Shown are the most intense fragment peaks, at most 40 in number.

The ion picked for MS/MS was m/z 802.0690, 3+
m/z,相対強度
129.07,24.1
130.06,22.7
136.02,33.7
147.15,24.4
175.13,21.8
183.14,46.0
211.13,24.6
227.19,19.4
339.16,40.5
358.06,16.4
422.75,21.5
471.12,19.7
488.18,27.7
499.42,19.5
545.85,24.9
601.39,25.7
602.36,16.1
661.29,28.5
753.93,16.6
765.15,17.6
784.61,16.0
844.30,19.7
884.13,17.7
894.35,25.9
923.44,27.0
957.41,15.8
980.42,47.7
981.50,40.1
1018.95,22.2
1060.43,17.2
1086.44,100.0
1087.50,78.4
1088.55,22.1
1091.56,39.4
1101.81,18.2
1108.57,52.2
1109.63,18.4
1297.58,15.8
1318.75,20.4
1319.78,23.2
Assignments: 129.07 [y1-18], 136.02 [imm Y], 147.15 [y1], 175.13 [a2], 422.75 [b7^2], 488.18 [y4], 601.39 [y5], 844.30 [b7], 923.44 [y15^2], 957.41 [b8], 980.42 [y8 or y16^2], 1086.44 [b9], 1087.50 [b9 iso1], 1091.56 [y9-17], 1101.81 [y18^2], 1108.57 [y9], 1109.63 [y9 iso1], 1318.75 [y11]
Peptide: MAQNDRQLEPIQSEYLNNIK, probability 99%
PTMs: none | Formula: C102H166N30O35S | Error: -0.0 ppm | Bond coverage: 9 of 19 | Residues whose order the peaks leave open: M1-A2, Q3-D5, R6-Q7, P10-I11, Q12-Y15, N17-I19

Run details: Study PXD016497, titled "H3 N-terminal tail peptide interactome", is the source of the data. The biological source of the sample is Xenopus laevis. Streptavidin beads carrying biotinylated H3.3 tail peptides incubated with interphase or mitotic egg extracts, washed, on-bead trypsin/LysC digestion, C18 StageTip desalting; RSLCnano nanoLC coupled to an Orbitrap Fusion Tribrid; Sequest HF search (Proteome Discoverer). The sample: material: egg extract; extract: biotinylated H3.3 N-terminal tail peptide pull-down, streptavidin beads. The sample was digested using trypsin. For these spectra the fragmentation method was HCD. Expect fragment mass errors of up to 0.5 m/z.